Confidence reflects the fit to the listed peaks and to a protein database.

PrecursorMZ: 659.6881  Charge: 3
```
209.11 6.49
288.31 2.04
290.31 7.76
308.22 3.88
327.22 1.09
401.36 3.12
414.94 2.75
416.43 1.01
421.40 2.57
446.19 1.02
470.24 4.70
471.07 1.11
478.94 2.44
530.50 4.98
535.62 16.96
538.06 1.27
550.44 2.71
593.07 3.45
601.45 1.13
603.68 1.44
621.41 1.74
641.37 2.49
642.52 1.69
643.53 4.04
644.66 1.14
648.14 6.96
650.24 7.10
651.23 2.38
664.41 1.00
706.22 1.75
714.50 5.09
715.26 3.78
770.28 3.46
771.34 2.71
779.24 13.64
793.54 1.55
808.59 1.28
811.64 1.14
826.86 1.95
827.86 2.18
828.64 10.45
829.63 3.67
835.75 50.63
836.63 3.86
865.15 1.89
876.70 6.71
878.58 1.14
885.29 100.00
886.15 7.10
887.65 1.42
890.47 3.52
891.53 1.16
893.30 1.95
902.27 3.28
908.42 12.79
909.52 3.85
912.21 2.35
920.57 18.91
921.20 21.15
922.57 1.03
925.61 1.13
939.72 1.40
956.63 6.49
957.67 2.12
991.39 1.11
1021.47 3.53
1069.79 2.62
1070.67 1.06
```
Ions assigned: 288.31 y2; 530.50 y4; 643.53 y5; 828.64 y7; 414.94 y7++; 956.63 y8; 478.94 y8++; 1069.79 y9; 535.62 y9++; 593.07 y10++; 714.50 y12++; 779.24 y13++; 835.75 y14++; 885.29 y15++; 920.57 y16++; 209.11 b2; 308.22 b3; 421.40 b4; 550.44 b5; 908.42 b8; 1021.47 b9; 902.27 b16++; 290.31 b3-H2O; 890.47 b8-H2O; 644.66 y5 isotope; 829.63 y7 isotope; 891.53 b8-H2O isotope; 909.52 b8 isotope; 957.67 y8 isotope; 1070.67 y9 isotope
Sequence: HAVIENEDIQGQINKLR [99%]
Modified residues: none
Chemical formula: C84H141N27O28
Precursor error: -0.7 ppm
Backbone bonds with an ion: 13 of 16
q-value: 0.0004
Neutral mass: 1976.042 Da

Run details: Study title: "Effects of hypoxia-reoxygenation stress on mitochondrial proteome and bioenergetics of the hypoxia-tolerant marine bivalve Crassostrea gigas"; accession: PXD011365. Taxon: Magallana gigas. Recorded for this sample: material: gill mitochondria. Proteins were digested with trypsin. Note that fragmentation was by CID. Fragment masses are of low resolution, good to about 0.5 m/z.